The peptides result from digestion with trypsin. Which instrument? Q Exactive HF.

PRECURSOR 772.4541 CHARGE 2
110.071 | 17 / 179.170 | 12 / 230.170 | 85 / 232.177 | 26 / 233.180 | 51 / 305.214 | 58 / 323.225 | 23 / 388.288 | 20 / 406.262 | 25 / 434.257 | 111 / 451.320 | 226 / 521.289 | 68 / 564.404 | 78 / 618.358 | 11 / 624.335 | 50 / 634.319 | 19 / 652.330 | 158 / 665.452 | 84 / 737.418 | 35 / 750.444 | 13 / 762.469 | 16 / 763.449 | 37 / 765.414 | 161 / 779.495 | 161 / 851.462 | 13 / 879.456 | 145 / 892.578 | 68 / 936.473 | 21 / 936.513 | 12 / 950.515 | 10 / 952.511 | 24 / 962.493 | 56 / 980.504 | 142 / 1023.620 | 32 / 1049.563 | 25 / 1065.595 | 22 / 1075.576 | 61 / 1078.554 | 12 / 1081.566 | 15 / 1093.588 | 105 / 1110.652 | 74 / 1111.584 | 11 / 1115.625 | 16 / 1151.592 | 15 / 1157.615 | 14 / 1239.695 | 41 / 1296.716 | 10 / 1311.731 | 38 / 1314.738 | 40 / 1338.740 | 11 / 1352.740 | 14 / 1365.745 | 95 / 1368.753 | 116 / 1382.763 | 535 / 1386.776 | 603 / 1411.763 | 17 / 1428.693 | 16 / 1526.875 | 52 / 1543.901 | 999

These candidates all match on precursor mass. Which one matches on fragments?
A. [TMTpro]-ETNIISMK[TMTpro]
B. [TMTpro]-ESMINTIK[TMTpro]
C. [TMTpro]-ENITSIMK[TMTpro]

Answer: B
The b and y ions that match come to 4 for A, 14 for B and 4 for C.

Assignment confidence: secure, 99%
Ions assigned: 1543.901 -> parent; 451.320 -> y1; 765.414 -> b4; 779.495 -> y4; 652.330 -> b3; 879.456 -> b5; 980.504 -> b6; 434.257 -> b1; 1093.588 -> b7; 665.452 -> y3; 564.404 -> y2; 1110.652 -> y7; 892.578 -> y5; 521.289 -> b2; 1075.576 -> b7-H2O; 305.214 -> intact tag; 962.493 -> b6-H2O; 624.335 -> a3; 763.449 -> parent-H2O++; 737.418 -> a4; 1023.620 -> y6; 406.262 -> a1; 952.511 -> a6; 1065.595 -> a7; 634.319 -> b3-H2O; 762.469 -> y4-NH3; 851.462 -> a5